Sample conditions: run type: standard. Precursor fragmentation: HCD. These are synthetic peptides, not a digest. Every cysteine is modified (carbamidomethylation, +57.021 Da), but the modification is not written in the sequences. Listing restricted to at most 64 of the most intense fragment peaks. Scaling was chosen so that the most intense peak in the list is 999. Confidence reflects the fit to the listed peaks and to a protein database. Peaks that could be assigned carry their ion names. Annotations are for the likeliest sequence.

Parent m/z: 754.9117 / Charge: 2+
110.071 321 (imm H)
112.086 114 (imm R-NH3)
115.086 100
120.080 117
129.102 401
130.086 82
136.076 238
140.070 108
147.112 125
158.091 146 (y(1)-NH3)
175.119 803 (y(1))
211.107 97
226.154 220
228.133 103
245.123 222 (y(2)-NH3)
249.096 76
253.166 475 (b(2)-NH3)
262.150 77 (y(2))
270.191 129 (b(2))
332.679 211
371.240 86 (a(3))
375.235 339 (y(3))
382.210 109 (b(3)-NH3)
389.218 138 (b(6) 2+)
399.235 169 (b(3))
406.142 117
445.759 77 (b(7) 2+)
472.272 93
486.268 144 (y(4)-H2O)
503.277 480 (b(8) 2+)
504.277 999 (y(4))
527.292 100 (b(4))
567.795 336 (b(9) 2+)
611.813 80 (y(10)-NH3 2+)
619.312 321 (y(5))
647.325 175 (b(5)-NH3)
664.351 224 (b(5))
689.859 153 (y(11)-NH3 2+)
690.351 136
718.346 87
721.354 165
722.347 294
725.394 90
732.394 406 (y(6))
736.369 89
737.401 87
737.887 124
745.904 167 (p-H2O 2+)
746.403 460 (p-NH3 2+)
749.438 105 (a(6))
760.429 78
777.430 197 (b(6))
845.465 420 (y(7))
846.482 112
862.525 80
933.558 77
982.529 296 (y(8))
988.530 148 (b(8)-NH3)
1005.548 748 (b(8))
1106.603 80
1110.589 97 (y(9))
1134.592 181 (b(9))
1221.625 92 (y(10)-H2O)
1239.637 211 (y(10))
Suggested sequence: LREQHLLDELSR, probability 99%
Modifications: none
Chemical formula: C64H109N21O21
Precursor neutral mass: 1507.809 Da